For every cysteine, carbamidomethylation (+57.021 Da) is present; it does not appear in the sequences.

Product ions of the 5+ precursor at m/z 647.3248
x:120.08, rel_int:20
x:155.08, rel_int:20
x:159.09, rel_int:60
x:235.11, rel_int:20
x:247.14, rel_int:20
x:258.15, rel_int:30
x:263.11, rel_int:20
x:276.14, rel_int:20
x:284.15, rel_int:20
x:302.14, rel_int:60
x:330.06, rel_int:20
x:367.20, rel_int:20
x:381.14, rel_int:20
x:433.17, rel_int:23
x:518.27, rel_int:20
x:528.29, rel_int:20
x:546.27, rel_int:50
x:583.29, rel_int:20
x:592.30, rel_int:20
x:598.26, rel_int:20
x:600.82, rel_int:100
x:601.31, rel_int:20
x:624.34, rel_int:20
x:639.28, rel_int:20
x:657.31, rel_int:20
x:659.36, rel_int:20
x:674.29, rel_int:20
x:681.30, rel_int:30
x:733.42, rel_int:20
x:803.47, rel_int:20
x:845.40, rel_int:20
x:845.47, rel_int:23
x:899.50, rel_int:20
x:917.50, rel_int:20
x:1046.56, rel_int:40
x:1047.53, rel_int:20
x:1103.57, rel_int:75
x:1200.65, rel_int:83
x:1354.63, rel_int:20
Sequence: TAEMLLGEQENVGWIDFVPGENAETLIEK
Confidence: high
Mods: none; Formula: C143H222N34O49S; Calculated monoisotopic mass: 3231.5646 Da; Mass error: +7.1 ppm; Matched intensity: 65%; Observed mass: 3231.588 Da; Stretches of unproven order: T1-E3, G7-E8, Q9-V18, A23-K29
Annotated peaks: {"803.47": "y_7", "917.50": "y_8 +N", "1046.56": "y_9 +E", "1103.57": "y_10 +G", "1200.65": "y_11 +P", "600.82": "y_11^2", "302.14": "b_3 +TAE", "433.17": "b_4 +M", "546.27": "b_5 +L", "659.36": "b_6 +L", "845.40": "b_8 +GE", "258.15": "y_2-H2O", "899.50": "y_8-H2O", "592.30": "y_11-NH3^2", "155.08": "b_2-H2O", "1354.63": "b_13-H2O", "518.27": "a_5", "235.11": "internal-DF-CO", "263.11": "internal-DF", "159.09": "W immonium"}

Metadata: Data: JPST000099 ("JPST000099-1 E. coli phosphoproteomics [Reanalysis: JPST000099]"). Sample source (organism): Escherichia coli. The sample: extract: phosphopeptide enrichment. Proteins were proteolysed with trypsin. Measured on TripleTOF 5600.